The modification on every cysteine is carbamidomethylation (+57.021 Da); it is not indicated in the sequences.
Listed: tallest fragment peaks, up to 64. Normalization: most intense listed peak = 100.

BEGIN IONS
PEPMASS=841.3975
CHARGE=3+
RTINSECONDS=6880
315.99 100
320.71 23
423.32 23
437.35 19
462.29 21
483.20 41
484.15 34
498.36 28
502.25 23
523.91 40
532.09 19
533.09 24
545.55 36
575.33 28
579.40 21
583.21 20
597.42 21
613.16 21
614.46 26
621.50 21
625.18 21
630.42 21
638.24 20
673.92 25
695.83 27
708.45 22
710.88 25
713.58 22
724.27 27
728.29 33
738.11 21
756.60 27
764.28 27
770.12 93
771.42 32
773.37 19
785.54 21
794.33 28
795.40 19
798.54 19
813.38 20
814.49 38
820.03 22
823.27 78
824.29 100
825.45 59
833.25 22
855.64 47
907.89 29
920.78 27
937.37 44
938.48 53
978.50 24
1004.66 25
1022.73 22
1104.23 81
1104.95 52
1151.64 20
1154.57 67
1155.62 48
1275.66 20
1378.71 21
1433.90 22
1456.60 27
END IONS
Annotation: y4 at 579.40 | y8 at 937.37 | y14++ at 820.03 | y15++ at 855.64 | y20++ at 1104.23 | y21++ at 1154.57 | b3 at 315.99 | b8 at 813.38 | b14++ at 728.29 | b12-H2O at 1151.64 | y21+++ or y13++ at 770.12
Interpretation: DVTPDATLAVADREMPGFGEQM(ox)R
Est. probability: 0.85
Alternative assignments: none
Molecular formula: C105H168N30O38S2; Precursor mass error: +5.1 ppm; Share of listed intensity explained: 26%; Bonds covered: 7 of 22; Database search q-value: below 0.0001; Protein: Molybdopterin adenylyltransferase (mog, P0AF04); Taxon: Escherichia coli

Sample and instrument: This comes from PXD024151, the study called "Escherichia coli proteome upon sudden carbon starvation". Sample species: Escherichia coli. The sample: material: cells. The peptides come from proteins digested with trypsin. These are CID spectra acquired on LTQ Orbitrap Elite. Fragments were measured at unit resolution, so match them within 0.5 m/z.